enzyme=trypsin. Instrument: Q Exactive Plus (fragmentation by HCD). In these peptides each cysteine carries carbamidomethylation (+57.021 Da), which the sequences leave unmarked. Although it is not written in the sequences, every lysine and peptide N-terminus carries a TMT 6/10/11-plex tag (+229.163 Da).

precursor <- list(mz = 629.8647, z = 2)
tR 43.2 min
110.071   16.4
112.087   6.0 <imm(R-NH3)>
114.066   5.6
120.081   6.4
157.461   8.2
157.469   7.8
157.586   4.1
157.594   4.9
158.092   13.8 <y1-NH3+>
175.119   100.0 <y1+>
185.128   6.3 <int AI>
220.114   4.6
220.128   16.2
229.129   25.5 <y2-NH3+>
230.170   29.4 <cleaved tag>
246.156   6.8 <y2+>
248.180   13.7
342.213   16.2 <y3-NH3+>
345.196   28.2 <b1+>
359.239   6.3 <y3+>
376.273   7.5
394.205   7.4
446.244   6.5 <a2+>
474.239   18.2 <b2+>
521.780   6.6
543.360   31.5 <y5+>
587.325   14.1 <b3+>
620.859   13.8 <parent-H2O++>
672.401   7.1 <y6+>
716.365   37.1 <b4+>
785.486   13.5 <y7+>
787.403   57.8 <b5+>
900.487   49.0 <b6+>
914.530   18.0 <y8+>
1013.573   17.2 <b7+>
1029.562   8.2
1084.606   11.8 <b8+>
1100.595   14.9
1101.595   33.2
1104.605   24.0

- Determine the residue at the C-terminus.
  Arginine, symbol R.

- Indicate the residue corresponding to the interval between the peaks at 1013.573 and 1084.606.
  They sit 71.033 apart, and that matches alanine (A) (residue mass 71.037).

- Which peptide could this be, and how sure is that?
  DELEAILAR
Estimated confidence: 0.99
Alternatives: none